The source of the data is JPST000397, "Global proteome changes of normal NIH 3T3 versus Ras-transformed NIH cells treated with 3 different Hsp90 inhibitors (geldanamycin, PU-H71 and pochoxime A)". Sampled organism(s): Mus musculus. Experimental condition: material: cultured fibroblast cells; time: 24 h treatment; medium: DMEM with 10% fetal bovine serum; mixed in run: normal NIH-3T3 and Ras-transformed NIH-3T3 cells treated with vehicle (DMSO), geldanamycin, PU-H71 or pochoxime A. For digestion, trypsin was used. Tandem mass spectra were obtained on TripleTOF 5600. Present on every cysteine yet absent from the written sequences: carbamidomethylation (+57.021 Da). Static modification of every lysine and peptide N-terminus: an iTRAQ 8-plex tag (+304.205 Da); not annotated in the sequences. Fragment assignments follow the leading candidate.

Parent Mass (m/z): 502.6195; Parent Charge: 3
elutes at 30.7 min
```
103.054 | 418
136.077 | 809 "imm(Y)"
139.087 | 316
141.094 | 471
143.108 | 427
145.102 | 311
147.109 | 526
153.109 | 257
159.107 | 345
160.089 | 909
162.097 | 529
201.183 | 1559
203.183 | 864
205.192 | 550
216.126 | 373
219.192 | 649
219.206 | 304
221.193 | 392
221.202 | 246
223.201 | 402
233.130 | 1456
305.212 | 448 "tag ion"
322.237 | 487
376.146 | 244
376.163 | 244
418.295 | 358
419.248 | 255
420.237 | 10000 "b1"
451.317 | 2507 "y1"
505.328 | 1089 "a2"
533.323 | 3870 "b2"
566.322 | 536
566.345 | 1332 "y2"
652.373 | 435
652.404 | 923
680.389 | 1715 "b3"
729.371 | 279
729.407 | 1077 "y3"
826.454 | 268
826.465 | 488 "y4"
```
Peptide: DLFPYDK
Reliability: almost certain
Modifications: only the fixed ones | Monoisotopic mass: 1504.8387 Da | Error: -1.3 ppm | From protein: Hepatoma-derived growth factor-related protein 2 (Hdgfl2, Q3UMU9) | Neutral mass: 1504.837 Da | Order not fixed by the main ion series: none